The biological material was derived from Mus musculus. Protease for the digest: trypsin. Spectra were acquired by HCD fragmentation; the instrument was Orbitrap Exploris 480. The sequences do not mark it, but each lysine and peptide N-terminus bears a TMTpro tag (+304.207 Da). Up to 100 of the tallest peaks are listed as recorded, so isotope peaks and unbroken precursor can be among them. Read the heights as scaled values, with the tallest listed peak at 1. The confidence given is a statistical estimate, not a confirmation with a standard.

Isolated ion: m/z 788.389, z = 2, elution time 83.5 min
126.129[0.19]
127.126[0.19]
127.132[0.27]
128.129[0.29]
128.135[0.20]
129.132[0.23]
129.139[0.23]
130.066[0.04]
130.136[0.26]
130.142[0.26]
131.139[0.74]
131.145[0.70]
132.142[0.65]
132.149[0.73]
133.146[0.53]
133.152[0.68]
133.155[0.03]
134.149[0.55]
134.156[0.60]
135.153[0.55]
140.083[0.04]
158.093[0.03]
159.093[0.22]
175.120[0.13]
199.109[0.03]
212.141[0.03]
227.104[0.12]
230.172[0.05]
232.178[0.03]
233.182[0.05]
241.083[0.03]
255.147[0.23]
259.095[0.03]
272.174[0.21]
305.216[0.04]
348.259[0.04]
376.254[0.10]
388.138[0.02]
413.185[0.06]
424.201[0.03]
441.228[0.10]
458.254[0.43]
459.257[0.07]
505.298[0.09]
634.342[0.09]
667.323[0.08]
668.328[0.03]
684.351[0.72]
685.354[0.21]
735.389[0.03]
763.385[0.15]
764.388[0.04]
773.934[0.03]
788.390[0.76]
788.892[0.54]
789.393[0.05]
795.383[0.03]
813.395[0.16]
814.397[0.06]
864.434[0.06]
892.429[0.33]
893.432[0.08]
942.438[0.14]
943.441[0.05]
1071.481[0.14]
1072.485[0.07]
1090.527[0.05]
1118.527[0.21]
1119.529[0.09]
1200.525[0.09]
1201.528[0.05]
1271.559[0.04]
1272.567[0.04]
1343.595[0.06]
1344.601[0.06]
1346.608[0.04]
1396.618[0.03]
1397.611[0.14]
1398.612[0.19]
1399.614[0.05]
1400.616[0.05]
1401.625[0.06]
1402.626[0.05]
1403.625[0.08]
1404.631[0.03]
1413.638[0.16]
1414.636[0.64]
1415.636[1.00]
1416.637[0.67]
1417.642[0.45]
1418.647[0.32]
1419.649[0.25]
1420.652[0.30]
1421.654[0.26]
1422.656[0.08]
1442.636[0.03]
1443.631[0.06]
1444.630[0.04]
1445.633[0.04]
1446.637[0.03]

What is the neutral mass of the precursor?
Neutral mass = 2 × (m/z − 1.00728) = 1574.763 Da.

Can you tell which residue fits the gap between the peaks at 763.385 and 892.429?
The peaks are 129.044 apart, matching glutamate (E) with residue mass 129.043.

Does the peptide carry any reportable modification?
The answer is no.

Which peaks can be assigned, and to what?
175.120 [y1], 272.174 [y2], 458.254 [y3], 684.351 [y5], 813.395 [y6], 942.438 [y7], 1071.481 [y8], 1200.525 [y9], 376.254 [b1], 505.298 [b2], 634.342 [b3], 763.385 [b4], 892.429 [b5], 1118.527 [b7], 158.093 [y1-NH3], 255.147 [y2-NH3], 441.228 [y3-NH3], 667.323 [y5-NH3], 795.383 [y6-H2O], 348.259 [a1], 735.389 [a4], 864.434 [a5], 1090.527 [a7], 788.390 [precursor++], 199.109 [int. EP-CO], 227.104 [int. EP], 241.083 [int. EE-H2O], 259.095 [int. EE], 388.138 [int. EEE], 413.185 [int. PEW], 159.093 [immonium W], 305.216 [intact tag], 126.129 [tag reporter], 127.126 [tag reporter], 127.132 [tag reporter], 128.129 [tag reporter], 128.135 [tag reporter], 129.132 [tag reporter], 129.139 [tag reporter], 130.136 [tag reporter], 130.142 [tag reporter], 131.139 [tag reporter], 131.145 [tag reporter], 132.142 [tag reporter], 132.149 [tag reporter], 133.146 [tag reporter], 133.152 [tag reporter], 133.155 [tag reporter], 134.149 [tag reporter], 134.156 [tag reporter], 135.153 [tag reporter], 459.257 [y3 13C], 668.328 [y5-NH3 13C], 685.354 [y5 13C], 764.388 [b4 13C], 788.892 [precursor++ 13C], 789.393 [precursor++ 13C2], 814.397 [y6 13C], 893.432 [b5 13C], 943.441 [y7 13C], 1072.485 [y8 13C], 1119.529 [b7 13C], 1201.528 [y9 13C]

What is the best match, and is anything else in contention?
AEEEEPEWPR
Match probability: 99%
Could also be: none

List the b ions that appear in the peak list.
b1, b2, b3, b4, b5 and b7.

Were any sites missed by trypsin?
No site was missed.